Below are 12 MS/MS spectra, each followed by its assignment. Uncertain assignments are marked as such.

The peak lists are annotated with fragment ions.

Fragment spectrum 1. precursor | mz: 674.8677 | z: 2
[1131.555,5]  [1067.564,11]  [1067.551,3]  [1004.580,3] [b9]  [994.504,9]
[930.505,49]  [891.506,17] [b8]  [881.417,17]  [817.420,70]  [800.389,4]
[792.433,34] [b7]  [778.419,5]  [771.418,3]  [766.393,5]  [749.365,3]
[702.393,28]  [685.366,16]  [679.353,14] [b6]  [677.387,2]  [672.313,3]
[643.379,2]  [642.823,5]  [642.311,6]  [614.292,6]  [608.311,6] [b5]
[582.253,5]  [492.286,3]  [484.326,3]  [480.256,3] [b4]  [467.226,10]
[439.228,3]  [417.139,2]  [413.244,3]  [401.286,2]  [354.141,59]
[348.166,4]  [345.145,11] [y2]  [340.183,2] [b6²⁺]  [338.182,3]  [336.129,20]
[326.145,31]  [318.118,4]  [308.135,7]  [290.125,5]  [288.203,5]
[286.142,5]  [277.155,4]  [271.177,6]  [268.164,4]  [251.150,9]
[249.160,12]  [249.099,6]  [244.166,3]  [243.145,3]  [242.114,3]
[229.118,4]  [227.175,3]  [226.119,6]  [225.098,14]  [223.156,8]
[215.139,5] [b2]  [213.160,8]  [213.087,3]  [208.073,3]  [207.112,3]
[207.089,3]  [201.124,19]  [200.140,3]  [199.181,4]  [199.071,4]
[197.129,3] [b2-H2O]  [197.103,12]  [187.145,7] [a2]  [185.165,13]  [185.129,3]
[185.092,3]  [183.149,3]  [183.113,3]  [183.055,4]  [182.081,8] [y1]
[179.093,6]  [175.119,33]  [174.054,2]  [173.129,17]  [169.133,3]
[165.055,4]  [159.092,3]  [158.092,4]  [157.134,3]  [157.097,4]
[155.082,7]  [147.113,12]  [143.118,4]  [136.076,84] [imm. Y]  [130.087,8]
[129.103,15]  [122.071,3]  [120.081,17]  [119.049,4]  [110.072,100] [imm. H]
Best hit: LTQHQALVLYY
Probability: 85%
Could also be: none
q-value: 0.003; Peptide ends: one end was not made by the enzyme

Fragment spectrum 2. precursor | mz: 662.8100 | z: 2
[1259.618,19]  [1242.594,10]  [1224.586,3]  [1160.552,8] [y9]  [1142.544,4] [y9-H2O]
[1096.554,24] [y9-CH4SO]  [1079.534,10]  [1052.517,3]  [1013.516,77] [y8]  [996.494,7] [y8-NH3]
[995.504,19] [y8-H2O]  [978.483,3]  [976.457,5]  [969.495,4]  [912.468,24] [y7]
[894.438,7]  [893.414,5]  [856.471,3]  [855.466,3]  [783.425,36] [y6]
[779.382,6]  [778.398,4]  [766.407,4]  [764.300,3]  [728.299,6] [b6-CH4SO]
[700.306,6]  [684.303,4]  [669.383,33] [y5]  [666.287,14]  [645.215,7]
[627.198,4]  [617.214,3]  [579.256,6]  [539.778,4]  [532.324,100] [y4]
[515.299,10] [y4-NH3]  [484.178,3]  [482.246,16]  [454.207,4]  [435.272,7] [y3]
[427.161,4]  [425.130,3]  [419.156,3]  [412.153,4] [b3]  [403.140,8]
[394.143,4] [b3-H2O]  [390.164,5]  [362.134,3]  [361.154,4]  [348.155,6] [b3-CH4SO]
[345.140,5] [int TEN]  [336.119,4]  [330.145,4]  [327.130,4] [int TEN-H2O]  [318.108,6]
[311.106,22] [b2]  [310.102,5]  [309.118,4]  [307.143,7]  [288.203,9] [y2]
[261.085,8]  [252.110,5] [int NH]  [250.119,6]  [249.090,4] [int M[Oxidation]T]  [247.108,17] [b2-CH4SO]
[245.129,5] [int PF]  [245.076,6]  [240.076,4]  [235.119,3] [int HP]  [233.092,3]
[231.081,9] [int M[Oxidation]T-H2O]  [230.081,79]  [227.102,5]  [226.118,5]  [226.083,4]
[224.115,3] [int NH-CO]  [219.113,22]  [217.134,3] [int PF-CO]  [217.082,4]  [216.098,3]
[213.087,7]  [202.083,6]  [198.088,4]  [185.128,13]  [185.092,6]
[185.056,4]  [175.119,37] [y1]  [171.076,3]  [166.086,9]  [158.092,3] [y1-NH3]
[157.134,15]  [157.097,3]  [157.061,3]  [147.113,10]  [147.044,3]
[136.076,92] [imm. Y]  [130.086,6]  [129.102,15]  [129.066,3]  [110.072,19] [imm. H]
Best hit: YM[Oxidation]TENHPFLR at M+1
Probability: 99%
Could also be: none
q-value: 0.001; Protein match: procollagen-proline 4-dioxygenase (LOC118282117, A0A2H1V446); Protein positions: 318-327

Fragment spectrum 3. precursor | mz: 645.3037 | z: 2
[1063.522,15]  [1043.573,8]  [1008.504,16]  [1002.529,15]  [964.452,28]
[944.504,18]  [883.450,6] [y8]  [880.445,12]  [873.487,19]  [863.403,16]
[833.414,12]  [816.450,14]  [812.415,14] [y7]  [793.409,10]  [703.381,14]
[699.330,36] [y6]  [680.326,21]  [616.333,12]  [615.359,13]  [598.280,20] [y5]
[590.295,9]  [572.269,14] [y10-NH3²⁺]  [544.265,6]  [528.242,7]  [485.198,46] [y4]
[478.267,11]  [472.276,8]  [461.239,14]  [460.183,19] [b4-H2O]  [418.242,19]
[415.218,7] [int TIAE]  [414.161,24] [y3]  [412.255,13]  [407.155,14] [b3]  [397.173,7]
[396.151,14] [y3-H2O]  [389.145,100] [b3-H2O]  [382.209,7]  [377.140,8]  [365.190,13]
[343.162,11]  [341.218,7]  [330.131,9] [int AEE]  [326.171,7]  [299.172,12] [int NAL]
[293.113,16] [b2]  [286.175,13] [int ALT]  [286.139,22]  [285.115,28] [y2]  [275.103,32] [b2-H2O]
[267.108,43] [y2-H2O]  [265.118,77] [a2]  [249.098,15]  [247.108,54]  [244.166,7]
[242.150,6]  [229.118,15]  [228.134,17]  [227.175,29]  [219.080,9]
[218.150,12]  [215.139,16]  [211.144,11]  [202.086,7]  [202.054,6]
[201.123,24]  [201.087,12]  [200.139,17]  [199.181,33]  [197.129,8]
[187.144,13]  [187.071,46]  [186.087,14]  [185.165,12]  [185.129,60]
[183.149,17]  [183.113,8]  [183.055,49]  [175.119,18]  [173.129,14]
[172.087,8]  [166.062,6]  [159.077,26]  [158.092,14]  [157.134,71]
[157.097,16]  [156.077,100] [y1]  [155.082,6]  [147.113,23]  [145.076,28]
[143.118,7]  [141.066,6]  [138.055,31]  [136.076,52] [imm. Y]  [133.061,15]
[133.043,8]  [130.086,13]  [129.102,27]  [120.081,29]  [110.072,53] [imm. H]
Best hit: EYNALTIAEEH
Probability: 99%
Could also be: none
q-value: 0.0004; Protein match: Exosome RNA helicase MTR4 (LOC126911517, A0A2H1V9T2); Protein positions: 597-607; Peptide ends: one end was not made by the enzyme

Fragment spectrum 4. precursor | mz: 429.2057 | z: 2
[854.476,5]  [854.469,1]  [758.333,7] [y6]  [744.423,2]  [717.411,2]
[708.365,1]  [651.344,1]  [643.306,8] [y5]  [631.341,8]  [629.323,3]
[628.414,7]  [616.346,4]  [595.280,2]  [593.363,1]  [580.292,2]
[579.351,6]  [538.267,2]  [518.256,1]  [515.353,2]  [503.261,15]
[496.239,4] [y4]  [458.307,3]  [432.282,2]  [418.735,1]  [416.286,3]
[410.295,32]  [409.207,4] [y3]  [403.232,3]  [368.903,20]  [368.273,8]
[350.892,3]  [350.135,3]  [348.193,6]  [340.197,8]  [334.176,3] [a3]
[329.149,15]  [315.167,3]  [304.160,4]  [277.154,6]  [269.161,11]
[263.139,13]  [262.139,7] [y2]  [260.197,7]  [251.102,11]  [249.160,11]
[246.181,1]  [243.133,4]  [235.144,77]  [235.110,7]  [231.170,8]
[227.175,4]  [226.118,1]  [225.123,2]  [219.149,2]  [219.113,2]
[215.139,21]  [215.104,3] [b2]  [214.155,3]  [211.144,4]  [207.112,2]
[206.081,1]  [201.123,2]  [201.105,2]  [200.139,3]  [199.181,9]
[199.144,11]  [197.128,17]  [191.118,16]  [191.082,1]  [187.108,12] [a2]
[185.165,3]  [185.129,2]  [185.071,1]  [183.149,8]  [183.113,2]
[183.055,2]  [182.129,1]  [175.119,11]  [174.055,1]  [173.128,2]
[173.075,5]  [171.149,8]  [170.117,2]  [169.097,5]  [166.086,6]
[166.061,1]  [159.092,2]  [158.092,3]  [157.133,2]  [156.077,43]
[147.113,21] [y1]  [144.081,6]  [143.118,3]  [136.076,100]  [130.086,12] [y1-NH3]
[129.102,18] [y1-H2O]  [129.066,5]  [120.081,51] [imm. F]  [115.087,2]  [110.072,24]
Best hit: VDFSFDK
Probability: 90%
Could also be: none
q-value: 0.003; Protein match: 60S ribosomal protein L27 (LOC118269161, Q962T3); Protein positions: 87-93; Peptide ends: one end was not made by the enzyme

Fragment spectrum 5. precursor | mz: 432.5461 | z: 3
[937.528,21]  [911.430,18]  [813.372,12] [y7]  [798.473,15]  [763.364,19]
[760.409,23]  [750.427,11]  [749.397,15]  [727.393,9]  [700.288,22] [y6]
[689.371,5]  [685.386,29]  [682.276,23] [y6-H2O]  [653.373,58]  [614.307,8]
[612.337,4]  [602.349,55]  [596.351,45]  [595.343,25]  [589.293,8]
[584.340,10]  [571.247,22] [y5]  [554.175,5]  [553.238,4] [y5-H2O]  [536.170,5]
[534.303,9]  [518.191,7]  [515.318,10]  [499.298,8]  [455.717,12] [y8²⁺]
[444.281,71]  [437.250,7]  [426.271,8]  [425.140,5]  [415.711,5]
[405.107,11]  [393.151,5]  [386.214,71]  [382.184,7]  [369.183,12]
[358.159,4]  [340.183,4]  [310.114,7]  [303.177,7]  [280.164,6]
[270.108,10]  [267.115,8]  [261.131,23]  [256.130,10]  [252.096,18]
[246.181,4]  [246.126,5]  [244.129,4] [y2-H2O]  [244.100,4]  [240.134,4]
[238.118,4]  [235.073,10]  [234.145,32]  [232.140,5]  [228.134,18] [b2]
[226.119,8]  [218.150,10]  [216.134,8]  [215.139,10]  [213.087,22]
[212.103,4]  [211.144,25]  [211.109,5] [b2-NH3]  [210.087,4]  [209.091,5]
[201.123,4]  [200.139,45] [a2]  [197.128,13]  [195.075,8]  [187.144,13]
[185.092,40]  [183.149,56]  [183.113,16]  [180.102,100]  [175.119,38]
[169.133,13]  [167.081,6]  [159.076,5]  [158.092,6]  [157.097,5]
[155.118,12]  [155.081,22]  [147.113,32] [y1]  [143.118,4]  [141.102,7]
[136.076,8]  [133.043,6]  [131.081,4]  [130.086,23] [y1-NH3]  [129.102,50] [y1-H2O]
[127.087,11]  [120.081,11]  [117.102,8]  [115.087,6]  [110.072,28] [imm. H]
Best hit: NLASPIEN[Deamidated]GHDK
Probability: 90%
Could also be: none
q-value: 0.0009

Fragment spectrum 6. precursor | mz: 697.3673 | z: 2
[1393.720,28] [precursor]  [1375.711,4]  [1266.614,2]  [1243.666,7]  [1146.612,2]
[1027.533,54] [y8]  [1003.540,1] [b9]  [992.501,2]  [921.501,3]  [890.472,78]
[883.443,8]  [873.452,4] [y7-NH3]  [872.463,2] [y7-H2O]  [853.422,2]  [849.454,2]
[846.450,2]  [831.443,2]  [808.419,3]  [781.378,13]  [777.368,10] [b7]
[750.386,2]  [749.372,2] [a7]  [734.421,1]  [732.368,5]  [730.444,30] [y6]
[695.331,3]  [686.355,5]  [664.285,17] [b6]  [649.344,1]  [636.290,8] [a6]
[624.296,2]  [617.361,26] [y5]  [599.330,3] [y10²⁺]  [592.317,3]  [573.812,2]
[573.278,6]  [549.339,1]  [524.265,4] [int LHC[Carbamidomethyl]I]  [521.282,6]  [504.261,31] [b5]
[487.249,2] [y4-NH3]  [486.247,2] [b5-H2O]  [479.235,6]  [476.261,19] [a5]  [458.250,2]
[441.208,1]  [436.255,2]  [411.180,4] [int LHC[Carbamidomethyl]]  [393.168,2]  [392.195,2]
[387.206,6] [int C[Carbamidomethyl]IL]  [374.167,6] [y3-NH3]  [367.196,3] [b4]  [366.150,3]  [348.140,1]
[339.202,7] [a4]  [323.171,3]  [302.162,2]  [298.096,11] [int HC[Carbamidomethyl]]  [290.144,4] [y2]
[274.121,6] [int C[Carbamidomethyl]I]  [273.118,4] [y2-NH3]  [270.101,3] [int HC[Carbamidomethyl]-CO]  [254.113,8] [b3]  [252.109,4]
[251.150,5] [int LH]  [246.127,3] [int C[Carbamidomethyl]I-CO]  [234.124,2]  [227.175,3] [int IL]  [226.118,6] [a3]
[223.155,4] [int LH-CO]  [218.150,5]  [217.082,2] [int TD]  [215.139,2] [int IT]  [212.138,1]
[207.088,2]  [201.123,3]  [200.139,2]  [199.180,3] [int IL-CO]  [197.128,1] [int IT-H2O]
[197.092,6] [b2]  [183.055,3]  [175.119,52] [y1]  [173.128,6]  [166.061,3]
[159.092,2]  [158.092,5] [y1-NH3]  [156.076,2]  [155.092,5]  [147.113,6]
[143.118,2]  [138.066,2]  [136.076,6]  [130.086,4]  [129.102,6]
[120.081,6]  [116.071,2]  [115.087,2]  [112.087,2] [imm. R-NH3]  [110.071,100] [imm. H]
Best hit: VN[Ammonia-loss]GLHC[Carbamidomethyl]ILITDR
Probability: 75%
Could also be: none

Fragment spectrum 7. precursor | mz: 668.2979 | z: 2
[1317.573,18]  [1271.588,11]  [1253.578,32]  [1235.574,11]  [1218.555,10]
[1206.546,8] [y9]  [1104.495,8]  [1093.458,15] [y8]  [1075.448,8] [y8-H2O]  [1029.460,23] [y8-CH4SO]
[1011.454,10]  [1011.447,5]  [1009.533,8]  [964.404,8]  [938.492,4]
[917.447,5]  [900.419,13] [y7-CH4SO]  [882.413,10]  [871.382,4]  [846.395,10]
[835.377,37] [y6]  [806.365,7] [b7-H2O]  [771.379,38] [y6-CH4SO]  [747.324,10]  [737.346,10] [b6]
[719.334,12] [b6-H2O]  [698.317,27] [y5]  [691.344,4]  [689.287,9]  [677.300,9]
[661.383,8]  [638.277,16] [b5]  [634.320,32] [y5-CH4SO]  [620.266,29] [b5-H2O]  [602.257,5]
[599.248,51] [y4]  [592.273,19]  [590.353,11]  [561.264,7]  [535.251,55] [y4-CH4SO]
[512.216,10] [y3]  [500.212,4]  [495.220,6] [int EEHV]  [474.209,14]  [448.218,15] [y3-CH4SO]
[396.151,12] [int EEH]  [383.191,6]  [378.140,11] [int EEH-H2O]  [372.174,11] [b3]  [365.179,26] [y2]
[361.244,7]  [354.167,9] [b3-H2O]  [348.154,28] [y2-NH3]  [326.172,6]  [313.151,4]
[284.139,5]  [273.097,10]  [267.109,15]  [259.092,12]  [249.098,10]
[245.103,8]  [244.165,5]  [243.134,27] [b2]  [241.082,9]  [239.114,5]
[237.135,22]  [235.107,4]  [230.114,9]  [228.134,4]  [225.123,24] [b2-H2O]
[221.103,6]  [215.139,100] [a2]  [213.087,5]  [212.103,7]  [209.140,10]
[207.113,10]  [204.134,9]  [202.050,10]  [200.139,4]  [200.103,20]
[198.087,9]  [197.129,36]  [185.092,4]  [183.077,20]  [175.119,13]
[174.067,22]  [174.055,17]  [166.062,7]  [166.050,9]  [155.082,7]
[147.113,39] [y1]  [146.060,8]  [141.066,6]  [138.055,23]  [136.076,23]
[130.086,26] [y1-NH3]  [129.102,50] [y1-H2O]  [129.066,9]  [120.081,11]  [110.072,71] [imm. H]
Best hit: ELEEHVSM[Oxidation]W[Dioxidation]K
Probability: 90%
Could also be: none
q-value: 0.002

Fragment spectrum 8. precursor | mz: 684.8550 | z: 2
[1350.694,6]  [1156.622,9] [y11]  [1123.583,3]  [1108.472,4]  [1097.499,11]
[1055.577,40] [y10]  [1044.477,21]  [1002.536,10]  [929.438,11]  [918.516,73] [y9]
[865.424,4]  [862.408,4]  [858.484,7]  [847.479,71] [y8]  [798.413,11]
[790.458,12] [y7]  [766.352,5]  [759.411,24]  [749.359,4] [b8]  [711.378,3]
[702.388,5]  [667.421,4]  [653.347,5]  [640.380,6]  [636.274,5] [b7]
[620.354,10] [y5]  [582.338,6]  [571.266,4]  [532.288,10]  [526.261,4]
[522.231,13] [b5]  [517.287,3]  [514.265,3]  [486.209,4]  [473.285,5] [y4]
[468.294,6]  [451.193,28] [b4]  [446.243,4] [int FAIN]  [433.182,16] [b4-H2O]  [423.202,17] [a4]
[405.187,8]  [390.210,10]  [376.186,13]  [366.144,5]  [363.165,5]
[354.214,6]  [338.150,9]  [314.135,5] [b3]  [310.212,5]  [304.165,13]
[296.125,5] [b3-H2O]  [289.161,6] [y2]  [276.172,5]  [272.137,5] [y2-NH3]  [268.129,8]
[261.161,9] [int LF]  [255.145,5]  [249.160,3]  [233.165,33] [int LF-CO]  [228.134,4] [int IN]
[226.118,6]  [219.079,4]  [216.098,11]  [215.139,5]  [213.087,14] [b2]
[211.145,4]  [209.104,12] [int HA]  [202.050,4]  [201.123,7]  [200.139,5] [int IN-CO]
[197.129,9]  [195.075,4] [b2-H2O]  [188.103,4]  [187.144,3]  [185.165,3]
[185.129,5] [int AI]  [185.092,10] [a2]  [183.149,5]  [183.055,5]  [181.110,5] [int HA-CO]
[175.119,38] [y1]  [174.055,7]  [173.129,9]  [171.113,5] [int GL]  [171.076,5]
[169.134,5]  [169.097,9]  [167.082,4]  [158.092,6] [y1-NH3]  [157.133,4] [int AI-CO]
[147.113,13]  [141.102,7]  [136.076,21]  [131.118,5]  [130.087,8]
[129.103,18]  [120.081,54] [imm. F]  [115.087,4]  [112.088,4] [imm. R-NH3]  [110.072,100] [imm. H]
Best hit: [Formyl]-SPTHAGGLFAINR
Probability: 90%
Could also be: none
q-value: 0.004

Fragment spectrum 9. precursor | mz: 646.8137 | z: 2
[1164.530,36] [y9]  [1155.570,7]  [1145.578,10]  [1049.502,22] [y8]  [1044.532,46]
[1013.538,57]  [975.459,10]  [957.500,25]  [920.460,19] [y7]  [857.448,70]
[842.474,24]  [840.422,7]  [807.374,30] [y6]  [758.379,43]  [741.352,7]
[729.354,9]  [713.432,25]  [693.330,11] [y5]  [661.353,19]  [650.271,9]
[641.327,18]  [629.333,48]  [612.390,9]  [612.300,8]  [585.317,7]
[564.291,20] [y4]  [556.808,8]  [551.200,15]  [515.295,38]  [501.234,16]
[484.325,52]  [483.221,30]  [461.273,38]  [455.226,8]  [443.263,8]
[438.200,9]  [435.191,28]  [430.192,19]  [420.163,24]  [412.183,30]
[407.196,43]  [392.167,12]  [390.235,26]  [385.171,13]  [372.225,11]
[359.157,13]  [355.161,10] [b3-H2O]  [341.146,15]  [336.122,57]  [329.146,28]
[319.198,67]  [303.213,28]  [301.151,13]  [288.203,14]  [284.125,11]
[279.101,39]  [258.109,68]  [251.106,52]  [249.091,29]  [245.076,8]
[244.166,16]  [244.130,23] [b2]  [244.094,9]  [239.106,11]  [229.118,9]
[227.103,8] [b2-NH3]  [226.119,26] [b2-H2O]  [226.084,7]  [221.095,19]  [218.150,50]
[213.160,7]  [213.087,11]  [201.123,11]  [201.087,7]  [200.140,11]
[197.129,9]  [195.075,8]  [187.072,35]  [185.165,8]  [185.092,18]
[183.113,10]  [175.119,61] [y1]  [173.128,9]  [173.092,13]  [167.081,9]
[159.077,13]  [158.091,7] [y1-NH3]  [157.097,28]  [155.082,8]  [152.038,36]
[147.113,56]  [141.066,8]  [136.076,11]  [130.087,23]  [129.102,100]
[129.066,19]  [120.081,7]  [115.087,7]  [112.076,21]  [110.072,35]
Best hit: KDELNEAW[Trp->Kynurenin]QR
Probability: 40%
Could also be: none

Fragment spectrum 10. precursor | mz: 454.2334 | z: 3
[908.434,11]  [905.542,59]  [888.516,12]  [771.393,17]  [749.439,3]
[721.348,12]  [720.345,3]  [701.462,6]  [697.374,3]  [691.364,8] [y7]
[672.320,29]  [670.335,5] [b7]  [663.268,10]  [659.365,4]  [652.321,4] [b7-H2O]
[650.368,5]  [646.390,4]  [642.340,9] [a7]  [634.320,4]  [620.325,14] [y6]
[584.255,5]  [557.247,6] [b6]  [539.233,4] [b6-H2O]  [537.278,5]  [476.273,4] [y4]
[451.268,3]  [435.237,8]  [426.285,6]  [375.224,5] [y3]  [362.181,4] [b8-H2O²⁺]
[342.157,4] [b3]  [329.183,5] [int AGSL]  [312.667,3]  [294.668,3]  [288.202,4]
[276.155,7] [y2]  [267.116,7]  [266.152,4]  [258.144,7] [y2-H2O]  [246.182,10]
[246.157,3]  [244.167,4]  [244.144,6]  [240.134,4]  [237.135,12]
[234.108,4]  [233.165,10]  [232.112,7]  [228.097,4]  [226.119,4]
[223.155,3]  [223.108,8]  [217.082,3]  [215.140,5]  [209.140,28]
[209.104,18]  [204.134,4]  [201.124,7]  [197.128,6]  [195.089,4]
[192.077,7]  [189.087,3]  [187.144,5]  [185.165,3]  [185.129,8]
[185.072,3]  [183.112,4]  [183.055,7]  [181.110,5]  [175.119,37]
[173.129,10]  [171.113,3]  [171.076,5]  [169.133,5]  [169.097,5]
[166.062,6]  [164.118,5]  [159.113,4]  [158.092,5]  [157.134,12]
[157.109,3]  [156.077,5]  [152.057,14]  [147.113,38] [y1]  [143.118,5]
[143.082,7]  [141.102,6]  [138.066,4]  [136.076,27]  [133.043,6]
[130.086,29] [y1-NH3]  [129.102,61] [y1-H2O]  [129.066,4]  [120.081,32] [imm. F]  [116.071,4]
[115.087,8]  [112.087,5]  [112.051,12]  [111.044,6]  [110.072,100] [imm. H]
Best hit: FGHAGSLAGSTVEK
Probability: 99%
Could also be: none
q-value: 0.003; Peptide ends: one end was not made by the enzyme

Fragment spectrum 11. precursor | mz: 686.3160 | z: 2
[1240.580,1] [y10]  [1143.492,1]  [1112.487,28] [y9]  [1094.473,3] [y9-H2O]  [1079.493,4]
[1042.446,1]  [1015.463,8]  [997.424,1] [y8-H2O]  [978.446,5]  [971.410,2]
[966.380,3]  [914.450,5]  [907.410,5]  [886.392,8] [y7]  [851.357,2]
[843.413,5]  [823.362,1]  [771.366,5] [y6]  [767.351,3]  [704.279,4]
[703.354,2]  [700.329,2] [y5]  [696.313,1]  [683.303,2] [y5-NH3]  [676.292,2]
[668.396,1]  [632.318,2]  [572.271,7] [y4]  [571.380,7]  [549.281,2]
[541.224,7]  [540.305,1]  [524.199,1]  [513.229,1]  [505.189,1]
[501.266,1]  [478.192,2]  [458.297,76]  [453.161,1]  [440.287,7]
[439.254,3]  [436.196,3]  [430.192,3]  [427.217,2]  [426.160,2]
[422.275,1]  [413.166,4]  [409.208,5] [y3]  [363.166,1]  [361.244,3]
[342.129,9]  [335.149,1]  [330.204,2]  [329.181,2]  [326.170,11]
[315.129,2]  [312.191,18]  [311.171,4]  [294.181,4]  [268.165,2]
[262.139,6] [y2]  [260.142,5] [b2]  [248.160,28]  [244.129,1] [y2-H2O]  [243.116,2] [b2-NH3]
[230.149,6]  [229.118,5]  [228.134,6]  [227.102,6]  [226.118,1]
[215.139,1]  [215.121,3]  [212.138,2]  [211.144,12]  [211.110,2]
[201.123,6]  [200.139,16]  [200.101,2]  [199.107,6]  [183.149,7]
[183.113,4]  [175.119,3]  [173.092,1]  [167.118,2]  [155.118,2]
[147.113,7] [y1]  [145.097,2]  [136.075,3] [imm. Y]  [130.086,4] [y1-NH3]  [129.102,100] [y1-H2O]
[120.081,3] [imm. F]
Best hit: MKPEDAQYFDK
Probability: 99%
Could also be: none
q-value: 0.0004; Peptide ends: one end was not made by the enzyme

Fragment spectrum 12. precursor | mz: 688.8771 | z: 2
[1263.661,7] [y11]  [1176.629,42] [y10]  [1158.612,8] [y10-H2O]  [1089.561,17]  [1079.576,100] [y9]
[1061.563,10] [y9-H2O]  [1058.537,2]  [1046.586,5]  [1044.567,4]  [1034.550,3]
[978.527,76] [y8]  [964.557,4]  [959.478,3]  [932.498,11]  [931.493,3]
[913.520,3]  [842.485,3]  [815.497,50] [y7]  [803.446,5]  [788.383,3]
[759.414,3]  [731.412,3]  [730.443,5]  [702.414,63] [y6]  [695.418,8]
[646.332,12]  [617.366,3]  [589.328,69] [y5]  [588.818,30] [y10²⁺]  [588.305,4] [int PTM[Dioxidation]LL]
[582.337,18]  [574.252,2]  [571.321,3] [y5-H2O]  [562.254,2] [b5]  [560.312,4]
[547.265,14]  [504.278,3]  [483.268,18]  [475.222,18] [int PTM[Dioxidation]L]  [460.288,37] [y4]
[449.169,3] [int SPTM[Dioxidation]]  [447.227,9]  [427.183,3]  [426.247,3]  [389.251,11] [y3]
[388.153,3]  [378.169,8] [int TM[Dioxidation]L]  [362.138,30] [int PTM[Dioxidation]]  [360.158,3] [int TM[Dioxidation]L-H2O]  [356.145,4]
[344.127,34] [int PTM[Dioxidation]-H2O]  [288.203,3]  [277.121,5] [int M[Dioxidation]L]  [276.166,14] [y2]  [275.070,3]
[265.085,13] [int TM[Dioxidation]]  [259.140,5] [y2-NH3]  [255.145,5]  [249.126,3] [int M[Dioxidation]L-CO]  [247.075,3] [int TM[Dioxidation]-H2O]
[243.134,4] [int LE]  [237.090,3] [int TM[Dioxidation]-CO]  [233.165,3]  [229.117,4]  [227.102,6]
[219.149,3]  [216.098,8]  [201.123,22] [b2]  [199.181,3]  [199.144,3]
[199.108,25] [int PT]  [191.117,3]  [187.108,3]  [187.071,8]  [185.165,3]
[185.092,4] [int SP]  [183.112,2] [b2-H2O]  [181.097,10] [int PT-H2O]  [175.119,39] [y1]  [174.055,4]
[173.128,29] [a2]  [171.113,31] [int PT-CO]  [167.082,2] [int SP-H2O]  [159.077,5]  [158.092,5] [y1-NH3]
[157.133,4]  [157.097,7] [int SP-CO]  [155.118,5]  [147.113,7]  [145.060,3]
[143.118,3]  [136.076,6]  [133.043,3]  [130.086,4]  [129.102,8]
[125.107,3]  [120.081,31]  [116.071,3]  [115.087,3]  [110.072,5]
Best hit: LSPTM[Dioxidation]LLEALTR
Probability: 90%
Could also be: none
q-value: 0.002

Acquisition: Organisms in this study: Spodoptera frugiperda and Trichoplusia ni. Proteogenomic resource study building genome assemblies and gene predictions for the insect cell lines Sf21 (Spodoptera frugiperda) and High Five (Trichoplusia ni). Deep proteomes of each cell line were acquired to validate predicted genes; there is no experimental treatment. Digested with trypsin. Fragments with a clear isotope pattern were recalculated as singly charged ions.